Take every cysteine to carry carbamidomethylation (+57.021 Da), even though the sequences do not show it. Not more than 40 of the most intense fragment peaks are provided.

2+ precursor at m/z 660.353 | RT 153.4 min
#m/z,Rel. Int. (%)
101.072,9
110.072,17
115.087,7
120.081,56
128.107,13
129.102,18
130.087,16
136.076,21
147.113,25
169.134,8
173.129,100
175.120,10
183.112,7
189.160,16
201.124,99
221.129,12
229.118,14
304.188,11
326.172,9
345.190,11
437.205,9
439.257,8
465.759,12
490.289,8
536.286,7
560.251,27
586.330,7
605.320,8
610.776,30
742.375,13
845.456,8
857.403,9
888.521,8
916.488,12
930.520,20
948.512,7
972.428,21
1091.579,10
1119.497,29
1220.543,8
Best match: DISNSLIMLADK [low]
Fragment assignments:
a2: 201.124
y1: 147.113
y1-18: 129.102
y1-17: 130.087
b2: 229.118
y10: 1091.579
b8-17: 857.403

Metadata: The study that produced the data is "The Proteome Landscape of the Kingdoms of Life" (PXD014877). Conditions of this sample: organism: Gallus gallus; fraction: high-pH fraction 7. Protease for the digest: trypsin. Note that the data were acquired on Q Exactive with HCD fragmentation.